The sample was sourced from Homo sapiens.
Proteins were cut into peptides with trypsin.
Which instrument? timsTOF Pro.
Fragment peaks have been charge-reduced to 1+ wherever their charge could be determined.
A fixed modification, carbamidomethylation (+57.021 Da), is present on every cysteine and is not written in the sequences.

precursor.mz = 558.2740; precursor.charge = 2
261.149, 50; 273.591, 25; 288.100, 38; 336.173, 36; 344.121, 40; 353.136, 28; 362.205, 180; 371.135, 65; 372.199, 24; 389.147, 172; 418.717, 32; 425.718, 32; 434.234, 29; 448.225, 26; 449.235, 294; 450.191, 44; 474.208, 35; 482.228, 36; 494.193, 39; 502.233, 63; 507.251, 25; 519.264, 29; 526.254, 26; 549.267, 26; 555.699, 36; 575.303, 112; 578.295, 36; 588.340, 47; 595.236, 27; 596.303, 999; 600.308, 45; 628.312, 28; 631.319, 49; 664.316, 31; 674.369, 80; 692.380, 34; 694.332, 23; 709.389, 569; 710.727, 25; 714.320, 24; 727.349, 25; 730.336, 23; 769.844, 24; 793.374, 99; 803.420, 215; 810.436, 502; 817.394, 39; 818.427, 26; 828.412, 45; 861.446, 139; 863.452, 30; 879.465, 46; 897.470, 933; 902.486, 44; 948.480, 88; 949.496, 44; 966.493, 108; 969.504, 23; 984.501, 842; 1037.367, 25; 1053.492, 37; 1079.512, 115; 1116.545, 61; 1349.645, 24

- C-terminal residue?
  It is lysine (K).

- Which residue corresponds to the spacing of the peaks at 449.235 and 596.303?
  The observed gap, 147.068, agrees with the residue mass of phenylalanine (F), 147.068.

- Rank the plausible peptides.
  MSSTIFSTGGK
Confidence: 99%

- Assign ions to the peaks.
  - b3-H2O, 288.100
- y4, 362.205
- b4-H2O, 389.147
- y5, 449.235
- b5-H2O, 502.233
- prec-H2O++, 549.267
- y6-H2O, 578.295
- y6, 596.303
- y7, 709.389
- y8, 810.436
- y9-H2O, 879.465
- y9, 897.470
- y10-H2O, 966.493
- y10, 984.501